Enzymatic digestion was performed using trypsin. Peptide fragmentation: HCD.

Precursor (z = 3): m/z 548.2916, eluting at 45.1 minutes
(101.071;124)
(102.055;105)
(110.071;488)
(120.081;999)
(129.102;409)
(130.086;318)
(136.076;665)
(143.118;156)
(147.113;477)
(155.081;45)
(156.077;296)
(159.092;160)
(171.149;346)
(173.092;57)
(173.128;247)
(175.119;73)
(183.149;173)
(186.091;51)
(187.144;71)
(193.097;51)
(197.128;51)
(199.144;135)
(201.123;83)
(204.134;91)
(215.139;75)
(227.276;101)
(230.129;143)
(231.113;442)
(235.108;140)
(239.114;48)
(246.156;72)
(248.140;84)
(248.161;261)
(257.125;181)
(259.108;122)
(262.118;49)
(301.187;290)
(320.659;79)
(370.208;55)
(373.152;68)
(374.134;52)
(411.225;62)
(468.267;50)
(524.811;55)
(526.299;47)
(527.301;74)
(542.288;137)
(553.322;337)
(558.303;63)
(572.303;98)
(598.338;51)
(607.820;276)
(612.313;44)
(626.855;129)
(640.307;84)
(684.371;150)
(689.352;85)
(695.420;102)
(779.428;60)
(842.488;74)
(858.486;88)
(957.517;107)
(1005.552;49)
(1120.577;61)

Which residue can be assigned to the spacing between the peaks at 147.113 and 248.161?
Taking the difference yields 101.048, in agreement with threonine (T), residue mass 101.048.

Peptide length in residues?
Peptide length = 14 residues.

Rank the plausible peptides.
1. QFDFGLRPSIAYTK 0.99

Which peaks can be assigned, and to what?
101.071 a1, 120.081 imm. F, 129.102 y1-18, 130.086 y1-17, 136.076 imm. Y, 147.113 y1, 173.128 int SI-28, 201.123 int SI, 235.108 int AY, 248.140 a2, 248.161 y2, 259.108 b2-17, 373.152 b3-18, 374.134 b3-17, 411.225 y3, 468.267 y8(2+), 524.811 y9(2+), 542.288 precursor-18(3+), 553.322 y10(2+), 572.303 b10-18(2+), 607.820 b11-18(2+), 626.855 y11(2+), 684.371 y12(2+), 689.352 b12-18(2+), 779.428 y7